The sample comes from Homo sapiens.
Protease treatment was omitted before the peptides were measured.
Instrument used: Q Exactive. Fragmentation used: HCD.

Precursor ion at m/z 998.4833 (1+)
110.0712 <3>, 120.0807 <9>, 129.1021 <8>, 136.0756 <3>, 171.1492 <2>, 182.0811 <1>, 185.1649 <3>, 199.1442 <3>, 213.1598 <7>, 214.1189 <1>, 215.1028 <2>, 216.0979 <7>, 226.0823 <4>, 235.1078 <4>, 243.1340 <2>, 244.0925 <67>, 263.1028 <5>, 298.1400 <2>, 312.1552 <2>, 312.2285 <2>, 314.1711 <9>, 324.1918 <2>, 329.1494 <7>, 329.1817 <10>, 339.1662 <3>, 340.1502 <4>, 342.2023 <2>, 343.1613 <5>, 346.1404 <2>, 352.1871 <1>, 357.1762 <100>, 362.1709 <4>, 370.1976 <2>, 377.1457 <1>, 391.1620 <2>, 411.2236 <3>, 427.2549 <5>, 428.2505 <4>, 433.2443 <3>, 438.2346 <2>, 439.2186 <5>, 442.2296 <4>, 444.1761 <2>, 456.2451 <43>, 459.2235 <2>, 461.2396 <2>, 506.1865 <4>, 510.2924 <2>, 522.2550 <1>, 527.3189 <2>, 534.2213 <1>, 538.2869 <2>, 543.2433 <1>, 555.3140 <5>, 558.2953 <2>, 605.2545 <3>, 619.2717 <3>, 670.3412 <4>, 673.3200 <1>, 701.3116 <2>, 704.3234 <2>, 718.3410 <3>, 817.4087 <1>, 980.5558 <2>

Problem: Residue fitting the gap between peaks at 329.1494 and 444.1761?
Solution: The difference is 115.0267, which corresponds to aspartate (D), residue mass 115.0269.

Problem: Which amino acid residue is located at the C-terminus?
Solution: Tyrosine, written Y.

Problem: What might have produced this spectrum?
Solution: NEIVVDFY
ID confidence: almost certain, 99%

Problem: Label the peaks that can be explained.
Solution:
| m/z | ion |
|---|---|
| 182.0811 | y1+ +Y |
| 329.1494 | y2+ +F |
| 444.1761 | y3+ +D |
| 543.2433 | y4+ +V |
| 244.0925 | b2+ +NE |
| 357.1762 | b3+ +I |
| 456.2451 | b4+ +V |
| 555.3140 | b5+ +V |
| 670.3412 | b6+ +D |
| 817.4087 | b7+ +F |
| 438.2346 | b4-H2O+ |
| 439.2186 | b4-NH3+ |
| 538.2869 | b5-NH3+ |
| 216.0979 | a2+ |
| 329.1817 | a3+ |
| 428.2505 | a4+ |
| 527.3189 | a5+ |
| 171.1492 | internal VV-CO |
| 185.1649 | internal IV-CO |
| 199.1442 | internal VV |
| 213.1598 | internal IV |
| 215.1028 | internal VD |
| 235.1078 | internal DF-CO |
| 243.1340 | internal EI |
| 263.1028 | internal DF |
| 312.2285 | internal IVV |
| 314.1711 | internal VVD |
| 324.1918 | internal EIV-H2O |
| 342.2023 | internal EIV |
| 362.1709 | internal VDF |
| 427.2549 | internal IVVD |
| 461.2396 | internal VVDF |
| 120.0807 | immonium F |
| 136.0756 | immonium Y |

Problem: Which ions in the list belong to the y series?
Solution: y1, y2, y3 and y4.

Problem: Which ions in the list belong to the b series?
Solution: b2, b3, b4, b5, b6 and b7.

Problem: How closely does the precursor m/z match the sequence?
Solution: From the calculated m/z, 998.4829, an error of +0.4 ppm follows.